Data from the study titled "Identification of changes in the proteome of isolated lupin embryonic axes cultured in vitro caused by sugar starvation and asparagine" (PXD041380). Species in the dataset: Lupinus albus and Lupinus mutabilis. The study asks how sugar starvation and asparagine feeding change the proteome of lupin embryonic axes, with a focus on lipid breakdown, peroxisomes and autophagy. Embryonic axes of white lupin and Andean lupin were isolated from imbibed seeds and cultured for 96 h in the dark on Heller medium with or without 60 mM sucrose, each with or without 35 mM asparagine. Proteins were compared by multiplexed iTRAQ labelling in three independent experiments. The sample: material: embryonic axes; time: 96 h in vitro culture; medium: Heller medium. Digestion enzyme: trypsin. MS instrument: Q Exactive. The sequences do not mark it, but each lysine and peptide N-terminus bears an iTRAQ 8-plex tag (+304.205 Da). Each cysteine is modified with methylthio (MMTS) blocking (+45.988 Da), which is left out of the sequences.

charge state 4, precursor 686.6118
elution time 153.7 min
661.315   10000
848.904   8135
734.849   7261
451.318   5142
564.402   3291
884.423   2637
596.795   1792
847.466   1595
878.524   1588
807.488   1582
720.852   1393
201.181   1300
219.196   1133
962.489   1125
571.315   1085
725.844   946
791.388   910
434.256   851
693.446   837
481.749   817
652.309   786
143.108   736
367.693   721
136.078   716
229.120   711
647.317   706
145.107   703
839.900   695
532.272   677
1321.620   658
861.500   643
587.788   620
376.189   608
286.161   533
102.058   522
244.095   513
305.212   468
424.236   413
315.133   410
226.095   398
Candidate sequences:
1. EHYLNTEEFIDAVANELK	0.99
Theoretical neutral mass: 2742.4326 Da; Mass error: -5.3 ppm; Intensity explained: 36%; Bond coverage: 9 of 17; Stretches of unproven order: N5-V13
Identified fragments:
| m/z | ion |
|---|---|
| 136.078 | imm. Y |
| 286.161 | b2++ |
| 305.212 | tag ion |
| 315.133 | int ANE |
| 367.693 | b3++ |
| 376.189 | int FID |
| 424.236 | b4++ |
| 434.256 | b1 |
| 451.318 | y1 |
| 564.402 | y2 |
| 571.315 | b2 |
| 587.788 | b7-NH3++ |
| 652.309 | b8-NH3++ |
| 693.446 | y3 |
| 725.844 | b9-NH3++ |
| 807.488 | y4 |
| 839.900 | b11-NH3++ |
| 847.466 | b4 |
| 861.500 | y5-NH3 |
| 878.524 | y5 |